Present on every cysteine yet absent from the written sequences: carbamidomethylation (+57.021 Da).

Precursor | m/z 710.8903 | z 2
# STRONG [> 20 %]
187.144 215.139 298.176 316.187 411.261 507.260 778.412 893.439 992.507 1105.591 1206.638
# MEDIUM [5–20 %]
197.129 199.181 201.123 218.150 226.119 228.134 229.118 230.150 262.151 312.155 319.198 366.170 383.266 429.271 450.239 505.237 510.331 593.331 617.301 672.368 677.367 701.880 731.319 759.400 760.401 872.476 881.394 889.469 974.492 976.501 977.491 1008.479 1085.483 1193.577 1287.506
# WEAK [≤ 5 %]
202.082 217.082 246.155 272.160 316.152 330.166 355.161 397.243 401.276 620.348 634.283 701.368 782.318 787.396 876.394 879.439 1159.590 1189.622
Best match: TLTLVDTGIGMTKA - 50%; TLTIVDTGIGMTKA - 50%
Leucine and isoleucine cannot be told apart here.
Ions assigned for the leading candidate: 218.150 y2, 319.198 y3, 450.239 y4, 507.260 y5, 620.348 y6, 677.367 y7, 778.412 y8, 893.439 y9, 992.507 y10, 1105.591 y11, 1206.638 y12, 215.139 b2, 316.187 b3, 429.271 b4, 201.123 y2-17, 760.401 y8-18, 974.492 y10-18, 1189.622 y12-17, 197.129 b2-18, 298.176 b3-18, 411.261 b4-18, 510.331 b5-18, 187.144 a2, 401.276 a4, 701.880 parent-18^2, 217.082 internal DT, 228.134 internal GIG, 230.150 internal TK, 272.160 internal TGI, 316.152 internal VDT

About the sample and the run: The sample under study is from Homo sapiens. Dissociation method: HCD.